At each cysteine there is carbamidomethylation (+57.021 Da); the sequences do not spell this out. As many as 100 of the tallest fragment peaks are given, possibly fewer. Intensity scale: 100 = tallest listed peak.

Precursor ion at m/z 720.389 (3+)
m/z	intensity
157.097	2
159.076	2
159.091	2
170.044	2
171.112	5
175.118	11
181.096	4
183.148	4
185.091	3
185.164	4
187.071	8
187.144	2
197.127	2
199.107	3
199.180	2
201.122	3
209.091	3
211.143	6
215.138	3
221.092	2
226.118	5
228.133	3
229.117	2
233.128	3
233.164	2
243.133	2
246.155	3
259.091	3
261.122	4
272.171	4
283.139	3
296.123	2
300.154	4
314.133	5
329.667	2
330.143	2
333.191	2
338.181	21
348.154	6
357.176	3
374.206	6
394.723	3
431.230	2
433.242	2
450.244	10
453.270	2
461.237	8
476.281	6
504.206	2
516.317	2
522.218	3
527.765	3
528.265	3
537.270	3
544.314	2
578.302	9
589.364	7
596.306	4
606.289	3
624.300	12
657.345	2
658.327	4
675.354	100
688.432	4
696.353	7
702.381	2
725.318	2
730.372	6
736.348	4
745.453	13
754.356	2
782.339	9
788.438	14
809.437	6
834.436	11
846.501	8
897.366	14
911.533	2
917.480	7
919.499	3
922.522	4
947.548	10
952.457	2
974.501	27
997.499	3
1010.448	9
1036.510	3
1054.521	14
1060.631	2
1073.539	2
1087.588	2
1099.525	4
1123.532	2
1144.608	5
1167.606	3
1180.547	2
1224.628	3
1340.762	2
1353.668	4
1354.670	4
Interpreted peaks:
y1: 175.118
y4: 476.281
y5: 589.364
y6: 688.432
y7: 745.453
y8: 846.501
y9: 947.548
y10: 1060.631
b7: 754.356
b9: 952.457
b10: 1099.525
b2-18: 209.091
b5-18: 522.218
b7-18: 736.348
a2: 199.107
Putative peptide: EPPTDITPTFLTTGVLSTLR, 90%
Elemental formula: C97H159N23O32 | Cleavages seen: 10 of 19 | Protein match: GMP synthase [glutamine-hydrolyzing] (GMPS, A0A671YCN0) | Position in protein: 571-590 | Species: Sparus aurata | Observed mass: 2158.145 Da

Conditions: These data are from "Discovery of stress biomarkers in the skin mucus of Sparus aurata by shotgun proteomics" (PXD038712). The sample under study is from Sparus aurata. Experimental condition: material: skin mucus; treatment: hypoxia. The proteins underwent trypsin digestion. Instrument: Q Exactive.